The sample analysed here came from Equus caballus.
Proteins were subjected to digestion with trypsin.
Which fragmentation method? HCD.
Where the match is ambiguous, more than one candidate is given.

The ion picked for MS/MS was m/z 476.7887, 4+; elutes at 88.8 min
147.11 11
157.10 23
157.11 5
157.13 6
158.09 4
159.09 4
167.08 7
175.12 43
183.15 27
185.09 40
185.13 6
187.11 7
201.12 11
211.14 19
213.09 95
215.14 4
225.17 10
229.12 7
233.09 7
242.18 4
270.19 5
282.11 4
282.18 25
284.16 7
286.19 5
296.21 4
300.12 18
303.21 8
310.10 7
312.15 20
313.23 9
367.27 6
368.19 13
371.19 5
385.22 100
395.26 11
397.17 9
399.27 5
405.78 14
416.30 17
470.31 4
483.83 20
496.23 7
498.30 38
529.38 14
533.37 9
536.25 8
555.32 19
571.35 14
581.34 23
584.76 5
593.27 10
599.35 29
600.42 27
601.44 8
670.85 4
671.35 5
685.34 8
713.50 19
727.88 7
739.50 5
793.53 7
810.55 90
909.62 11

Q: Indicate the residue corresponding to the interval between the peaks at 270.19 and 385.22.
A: The difference is 115.03, which corresponds to aspartate (D), residue mass 115.03.

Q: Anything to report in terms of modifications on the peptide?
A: No modifications to list.

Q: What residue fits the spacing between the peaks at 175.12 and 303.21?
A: It works out to 128.09, which fits lysine (K) (residue mass 128.09).

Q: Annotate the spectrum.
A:
175.12,y(1)
303.21,y(2)
416.30,y(3)
529.38,y(4)
713.50,y(6)
810.55,y(7)
405.78,y(7)(2+)
909.62,y(8)
270.19,b(2)
385.22,b(3)
498.30,b(4)
599.35,b(5)
157.11,y(1)-H2O
158.09,y(1)-NH3
286.19,y(2)-NH3
399.27,y(3)-NH3
793.53,y(7)-NH3
368.19,b(3)-NH3
581.34,b(5)-H2O
470.31,a(4)
571.35,a(5)
157.10,internal-PS-CO
157.13,internal-LA-CO
167.08,internal-PS-H2O
183.15,internal-PL-CO
185.09,internal-PS
185.13,internal-LA
201.12,internal-LD-CO
211.14,internal-PL
213.09,internal-PD
215.14,internal-LT
229.12,internal-LD
242.18,internal-LK
282.11,internal-SPD-H2O
282.18,internal-PLA
300.12,internal-SPD
312.15,internal-PDV
395.26,internal-PLAI
397.17,internal-PSPD

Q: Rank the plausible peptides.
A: RLDLTPSPDVPLAILKR
P(correct): 99%
Also possible: -

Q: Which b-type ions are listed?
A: b2, b3, b4 and b5.

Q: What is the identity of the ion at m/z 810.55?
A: m/z 810.55: y(7), the last 7 residues (PLAILKR), charge 1+.

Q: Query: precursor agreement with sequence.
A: Against the calculated m/z of 476.7886, the error is +0.1 ppm.

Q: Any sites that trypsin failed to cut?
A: Count: 2. Location: after R1 and K16.